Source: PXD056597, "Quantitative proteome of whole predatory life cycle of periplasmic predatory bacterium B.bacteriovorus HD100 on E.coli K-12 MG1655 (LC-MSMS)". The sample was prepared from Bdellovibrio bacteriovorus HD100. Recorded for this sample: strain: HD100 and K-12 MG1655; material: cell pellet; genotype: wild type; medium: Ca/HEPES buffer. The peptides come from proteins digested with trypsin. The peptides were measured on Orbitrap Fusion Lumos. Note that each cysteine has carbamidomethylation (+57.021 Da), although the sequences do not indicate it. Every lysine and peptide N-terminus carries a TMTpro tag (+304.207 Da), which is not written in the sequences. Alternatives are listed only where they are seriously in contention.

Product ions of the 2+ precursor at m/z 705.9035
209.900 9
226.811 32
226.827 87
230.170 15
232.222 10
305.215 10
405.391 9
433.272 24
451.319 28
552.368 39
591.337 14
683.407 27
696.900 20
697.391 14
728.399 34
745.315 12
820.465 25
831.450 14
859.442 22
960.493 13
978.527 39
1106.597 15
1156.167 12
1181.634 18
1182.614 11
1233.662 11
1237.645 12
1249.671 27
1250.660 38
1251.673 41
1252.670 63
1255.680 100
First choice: QGTHMTK, probability 0.99
PTMs: only the fixed ones
Elemental formula: C48[13C]14H105N13[15N]4O17S
Theoretical neutral mass: 1409.7946 Da
Mass error: -1.5 ppm
Share of listed intensity explained: 38%
Protein: Large ribosomal subunit protein uL4 (rplD, P61061)
Protein positions: 46-52
Species: Bdellovibrio bacteriovorus
Precursor neutral mass: 1409.792 Da
Identified fragments: 305.215 -> tag ion, 433.272 -> b1, 451.319 -> y1, 552.368 -> y2, 591.337 -> b3, 683.407 -> y3, 696.900 -> parent-H2O^2, 697.391 -> parent-NH3^2, 728.399 -> b4, 820.465 -> y4, 831.450 -> a5, 859.442 -> b5, 960.493 -> b6, 978.527 -> y6